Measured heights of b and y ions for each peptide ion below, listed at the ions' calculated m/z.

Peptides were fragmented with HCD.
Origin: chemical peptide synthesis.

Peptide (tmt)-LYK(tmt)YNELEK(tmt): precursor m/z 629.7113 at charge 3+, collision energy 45
253.16 50 y2(2+)
343.25 979 b1
376.28 999 y1
432.29 170 b3(2+)
505.32 500 y2
506.32 639 b2
513.82 80 b4(2+)
570.84 280 b5(2+)
618.40 370 y3
635.37 330 b6(2+)
691.41 70 y7(2+)
691.91 70 b7(2+)
747.45 170 y4
756.43 50 b8(2+)
772.94 50 y8(2+)
861.49 270 y5
863.58 60 b3
1024.55 250 y6
1140.68 60 b5
1269.72 60 b6

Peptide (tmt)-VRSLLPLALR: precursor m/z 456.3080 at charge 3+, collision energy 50
175.12 999 y1
243.17 559 b2(2+)
285.19 10 y5(2+)
286.69 300 b3(2+)
288.20 90 y2
329.24 639 b1
343.23 210 b4(2+)
359.24 170 y3
399.77 220 b5(2+)
448.30 160 b6(2+)
472.32 220 y4
485.34 60 b2
504.84 20 b7(2+)
569.38 310 y5
572.37 70 b3
682.46 40 y6
685.46 120 b4
795.55 20 y7
798.54 90 b5
882.58 30 y8
895.59 20 b6

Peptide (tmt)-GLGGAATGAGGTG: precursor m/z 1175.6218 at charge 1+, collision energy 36
177.09 10 y2
287.19 450 b1
362.17 10 y5
400.28 400 b2
419.19 10 y6
457.30 320 b3
514.32 639 b4
520.24 30 y7
585.36 999 b5
656.39 679 b6
757.44 350 b7
814.46 390 b8
885.50 230 b9
942.52 130 b10
999.54 80 b11
1100.59 20 b12

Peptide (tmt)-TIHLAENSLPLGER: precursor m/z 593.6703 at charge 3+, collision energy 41
175.12 230 y1
286.16 50 y5(2+)
291.18 869 b3(2+)
304.16 10 y2
331.22 280 b1
347.73 260 b4(2+)
361.18 90 y3
383.24 200 b5(2+)
444.30 999 b2
447.77 140 b6(2+)
474.27 100 y4
504.79 70 b7(2+)
548.30 30 b8(2+)
571.32 619 y5
581.36 809 b3
684.40 90 y6
694.44 100 b4
765.48 50 b5
771.44 110 y7
885.48 130 y8
894.52 20 b6
1014.52 100 y9
1085.56 110 y10
1198.64 20 y11

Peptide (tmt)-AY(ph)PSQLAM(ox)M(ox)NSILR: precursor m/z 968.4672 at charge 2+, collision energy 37
175.12 679 y1
288.20 120 y2
301.21 929 b1
401.29 110 y3
488.32 130 y4
544.24 999 b2
602.36 210 y5
641.29 30 b3
728.32 60 b4
749.40 30 y6
856.38 250 b5
969.46 360 b6
1040.50 250 b7
1187.54 20 b8
1392.70 20 y12

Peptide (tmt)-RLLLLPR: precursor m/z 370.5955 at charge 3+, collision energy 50
175.12 999 y1
193.13 40 y3(2+)
193.64 729 b1(2+)
250.18 170 b2(2+)
272.17 470 y2
306.72 110 b3(2+)
385.26 110 y3
386.27 200 b1
498.34 100 y4
499.36 80 b2
611.42 50 y5
612.44 80 b3
724.51 20 y6
725.52 20 b4

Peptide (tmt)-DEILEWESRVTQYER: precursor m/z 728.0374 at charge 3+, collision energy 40
175.12 999 y1
304.16 80 y2
345.20 380 b1
467.22 100 y3
474.24 729 b2
476.25 50 y7(2+)
519.77 480 y8(2+)
584.29 20 y9(2+)
587.32 629 b3
595.28 80 y4
677.33 240 y10(2+)
694.36 80 b9(2+)
696.33 210 y5
700.41 380 b4
741.85 30 y11(2+)
743.89 20 b10(2+)
794.41 40 b11(2+)
795.40 180 y6
798.39 40 y12(2+)
829.45 480 b5
854.94 50 y13(2+)
858.44 90 b12(2+)
919.46 100 y14(2+)
939.98 30 b13(2+)
1004.50 90 b14(2+)
1015.53 90 b6
1144.57 50 b7
1231.60 10 b8

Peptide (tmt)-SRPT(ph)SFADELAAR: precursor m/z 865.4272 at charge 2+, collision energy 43
175.12 999 y1
246.16 130 y2
317.20 380 b1
430.28 490 y4
473.30 370 b2
559.32 809 y5
745.38 80 y7
979.48 170 y9

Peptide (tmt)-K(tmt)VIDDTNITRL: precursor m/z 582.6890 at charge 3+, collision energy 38
132.10 40 y1
288.20 40 y2
294.22 310 b1(2+)
343.75 360 b2(2+)
389.25 70 y3
400.29 270 b3(2+)
457.81 739 b4(2+)
502.33 50 y4
515.32 999 b5(2+)
565.84 260 b6(2+)
587.43 40 b1
616.38 60 y5
622.87 969 b7(2+)
679.41 270 b8(2+)
717.43 500 y6
729.93 110 b9(2+)
832.45 300 y7
947.48 180 y8
1060.56 120 y9
1159.63 100 y10
1244.73 40 b7

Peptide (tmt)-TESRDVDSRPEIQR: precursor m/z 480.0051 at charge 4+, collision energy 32
175.12 50 y1
303.18 10 y2
321.68 40 y5(2+)
331.22 20 b1
352.20 20 b4(2+)
409.71 50 b5(2+)
416.26 40 y3
425.89 70 b9(3+)
443.25 999 y7(2+)
459.25 20 b6(2+)
460.26 170 b2
486.59 240 y12(3+)
500.76 50 y8(2+)
501.25 80 b11(3+)
516.76 779 b7(2+)
538.95 20 b12(3+)
545.30 20 y4
547.29 10 b3
550.30 40 y9(2+)
560.28 20 b8(2+)
581.63 40 b13(3+)
607.81 50 y10(2+)
642.36 110 y5

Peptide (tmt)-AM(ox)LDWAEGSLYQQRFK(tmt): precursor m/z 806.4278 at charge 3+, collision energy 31
301.21 300 b1
340.23 30 y3(2+)
376.28 340 y1
404.26 50 y4(2+)
448.24 110 b2
468.28 40 y5(2+)
523.34 230 y2
549.82 60 y6(2+)
561.33 70 b3
606.36 40 y7(2+)
649.87 40 y8(2+)
676.35 430 b4
678.39 539 y9(2+)
742.91 120 y10(2+)
778.43 210 y11(2+)
862.43 110 b5
871.46 999 y12(2+)
928.98 200 y13(2+)
933.47 90 b6
947.97 40 b14(2+)
985.52 160 y14(2+)
1059.04 90 y15(2+)
1119.53 30 b8
1206.57 60 b9
1211.71 30 y7
1319.65 40 b10
1482.71 30 b11
1484.81 40 y10
1555.84 30 y11

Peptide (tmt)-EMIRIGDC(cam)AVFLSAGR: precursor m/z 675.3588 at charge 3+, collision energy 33
175.12 350 y1
232.14 70 y2
303.18 80 y3
359.21 170 b1
380.22 140 b4(2+)
390.21 190 y4
465.28 30 b6(2+)
490.25 200 b2
503.29 230 y5
522.79 999 b7(2+)
602.80 140 b8(2+)
603.34 170 b3
638.32 270 b9(2+)
650.36 410 y6
687.86 430 b10(2+)
711.37 30 y13(2+)
749.43 240 y7
761.39 410 b11(2+)
767.91 70 y14(2+)
817.93 140 b12(2+)
820.47 190 y8
833.43 170 y15(2+)
861.45 110 b13(2+)
925.48 120 b15(2+)
980.50 639 y9
1044.57 30 b7
1095.53 60 y10
1152.55 220 y11
1265.63 120 y12
1275.64 40 b9
1374.71 40 b10

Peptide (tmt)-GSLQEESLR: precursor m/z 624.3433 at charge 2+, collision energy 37
175.12 999 y1
287.19 130 b1
288.20 70 y2
374.22 200 b2
375.24 440 y3
437.74 10 y7(2+)
487.31 350 b3
504.28 300 y4
615.37 759 b4
633.32 100 y5
744.41 549 b5
761.38 120 y6
873.45 529 b6
874.46 250 y7
960.48 549 b7
961.49 280 y8
1073.57 220 b8